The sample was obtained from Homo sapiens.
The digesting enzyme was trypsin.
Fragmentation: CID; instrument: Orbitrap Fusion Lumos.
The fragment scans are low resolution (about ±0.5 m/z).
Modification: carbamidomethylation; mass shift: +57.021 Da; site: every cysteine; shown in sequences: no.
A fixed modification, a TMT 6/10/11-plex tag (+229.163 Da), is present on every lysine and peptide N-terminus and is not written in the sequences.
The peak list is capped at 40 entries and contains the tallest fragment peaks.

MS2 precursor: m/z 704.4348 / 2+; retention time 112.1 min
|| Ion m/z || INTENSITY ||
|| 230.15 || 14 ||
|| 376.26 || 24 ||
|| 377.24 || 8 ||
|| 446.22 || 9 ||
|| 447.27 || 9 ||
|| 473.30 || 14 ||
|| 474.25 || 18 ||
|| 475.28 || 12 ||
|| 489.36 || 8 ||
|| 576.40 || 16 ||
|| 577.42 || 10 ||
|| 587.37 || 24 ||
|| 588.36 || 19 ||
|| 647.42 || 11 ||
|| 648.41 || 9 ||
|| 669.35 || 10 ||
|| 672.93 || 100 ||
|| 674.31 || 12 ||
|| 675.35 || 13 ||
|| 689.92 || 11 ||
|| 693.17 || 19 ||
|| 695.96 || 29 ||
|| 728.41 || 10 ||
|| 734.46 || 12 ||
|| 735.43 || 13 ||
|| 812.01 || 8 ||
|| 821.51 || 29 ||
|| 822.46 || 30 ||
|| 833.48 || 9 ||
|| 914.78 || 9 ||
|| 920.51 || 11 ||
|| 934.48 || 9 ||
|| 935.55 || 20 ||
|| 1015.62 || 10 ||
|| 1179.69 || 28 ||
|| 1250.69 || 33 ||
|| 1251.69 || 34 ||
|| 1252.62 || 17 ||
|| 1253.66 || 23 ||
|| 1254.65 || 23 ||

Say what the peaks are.
376.26 -> y(1)+, 377.24 -> y(1)+ iso1, 446.22 -> a(2)+, 474.25 -> b(2)+, 489.36 -> y(2)+, 576.40 -> y(3)+, 587.37 -> b(3)+, 647.42 -> y(4)+, 674.31 -> b(4)+, 734.46 -> y(5)+, 821.51 -> y(6)+, 934.48 -> y(7)+

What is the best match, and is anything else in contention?
1) PFLSSASLK, probability 99%

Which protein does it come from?
Rho guanine nucleotide exchange factor 18 (ARHGEF18, Q6ZSZ5), residues 318 to 326.

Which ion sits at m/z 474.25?
m/z 474.25: b(2)+, the first 2 residues (PF), charge 1+.